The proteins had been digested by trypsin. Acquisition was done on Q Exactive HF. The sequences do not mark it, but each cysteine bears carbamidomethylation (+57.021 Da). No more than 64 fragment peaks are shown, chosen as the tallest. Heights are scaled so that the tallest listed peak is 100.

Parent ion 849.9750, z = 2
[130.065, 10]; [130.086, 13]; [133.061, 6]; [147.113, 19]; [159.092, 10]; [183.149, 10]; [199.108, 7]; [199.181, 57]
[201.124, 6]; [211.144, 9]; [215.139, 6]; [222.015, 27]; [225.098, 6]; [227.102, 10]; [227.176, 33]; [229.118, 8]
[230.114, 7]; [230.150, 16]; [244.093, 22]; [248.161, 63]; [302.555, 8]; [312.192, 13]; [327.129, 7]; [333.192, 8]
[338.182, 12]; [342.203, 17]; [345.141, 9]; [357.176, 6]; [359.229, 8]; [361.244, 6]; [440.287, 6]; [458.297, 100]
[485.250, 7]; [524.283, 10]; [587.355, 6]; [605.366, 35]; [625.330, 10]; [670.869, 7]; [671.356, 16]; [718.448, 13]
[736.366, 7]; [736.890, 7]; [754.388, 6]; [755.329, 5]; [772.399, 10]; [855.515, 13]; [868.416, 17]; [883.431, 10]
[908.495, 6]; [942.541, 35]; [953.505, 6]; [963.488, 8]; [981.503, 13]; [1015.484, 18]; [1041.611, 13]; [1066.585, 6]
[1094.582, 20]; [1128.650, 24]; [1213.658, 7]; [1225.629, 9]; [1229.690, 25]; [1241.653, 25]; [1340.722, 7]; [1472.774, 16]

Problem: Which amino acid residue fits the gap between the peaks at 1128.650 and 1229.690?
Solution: Delta = 101.040; match: threonine (T) (residue mass 101.048).

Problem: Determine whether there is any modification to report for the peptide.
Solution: No, there is none to report.

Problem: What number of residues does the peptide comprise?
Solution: Number of residues: 15.

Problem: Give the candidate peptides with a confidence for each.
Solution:
- LLDQTSVSHLFPITK (secure)

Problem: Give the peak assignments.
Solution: y1-17 (130.086); y1 (147.113); internal PI-28 (183.149); a2 (199.181); internal LD-28 (201.124); internal PI (211.144); internal IT (215.139); internal SH (225.098); b2 (227.176); internal LD (229.118); internal QT (230.114); y2-18 (230.150); internal DQ (244.093); y2 (248.161); internal PIT (312.192); internal DQT-18 (327.129); internal SHL (338.182); b3 (342.203); internal DQT (345.141); internal LDQ (357.176); y3 (361.244); y4-18 (440.287); y4 (458.297); internal SHLF (485.250); y5-18 (587.355); y5 (605.366); y12-17^2+ (670.869); y6 (718.448); y13^2+ (736.890); y7 (855.515); y8 (942.541); a9 (953.505); b9-18 (963.488); b9 (981.503); y9 (1041.611); a10 (1066.585); b10 (1094.582); y10 (1128.650); a11 (1213.658); y11 (1229.690); b11 (1241.653); y12-17 (1340.722); y13 (1472.774)